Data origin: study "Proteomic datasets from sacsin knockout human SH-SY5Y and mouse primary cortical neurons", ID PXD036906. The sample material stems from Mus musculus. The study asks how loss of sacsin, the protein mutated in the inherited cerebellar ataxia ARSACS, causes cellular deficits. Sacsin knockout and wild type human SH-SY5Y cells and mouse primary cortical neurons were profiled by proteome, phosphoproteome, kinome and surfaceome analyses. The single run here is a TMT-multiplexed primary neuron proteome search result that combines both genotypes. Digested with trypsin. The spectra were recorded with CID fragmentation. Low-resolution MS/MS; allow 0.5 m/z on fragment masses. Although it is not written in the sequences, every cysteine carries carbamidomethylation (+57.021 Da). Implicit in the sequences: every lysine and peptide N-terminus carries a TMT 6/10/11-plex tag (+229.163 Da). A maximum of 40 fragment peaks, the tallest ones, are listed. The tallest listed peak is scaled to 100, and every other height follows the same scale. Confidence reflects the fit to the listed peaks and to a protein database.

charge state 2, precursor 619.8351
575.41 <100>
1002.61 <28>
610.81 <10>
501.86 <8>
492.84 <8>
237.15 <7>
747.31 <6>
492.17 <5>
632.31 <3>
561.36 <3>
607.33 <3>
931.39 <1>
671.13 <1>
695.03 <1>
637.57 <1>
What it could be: {"AFLADPSAFA": "high"}
Modifications: only the fixed ones
Molecular formula: C56[13C]4H88N11[15N]O16
Monoisotopic mass: 1237.6546 Da
Mass error: +0.9 ppm
Matched intensity: 36%
Source protein: Large ribosomal subunit protein uL10 (Rplp0, P14869)
Residues: 267-276
Organism: Mus musculus
Cleavage: one end was not made by the enzyme
Peak assignments:
575.41 <100> = unknown
1002.61 <28> = b8
610.81 <10> = precursor-H2O 2+
501.86 <8> = unknown
492.84 <8> = unknown
237.15 <7> = y2
747.31 <6> = b5
492.17 <5> = y5
632.31 <3> = b4
561.36 <3> = b3
607.33 <3> = y6
931.39 <1> = b7
671.13 <1> = unknown
695.03 <1> = unknown
637.57 <1> = unknown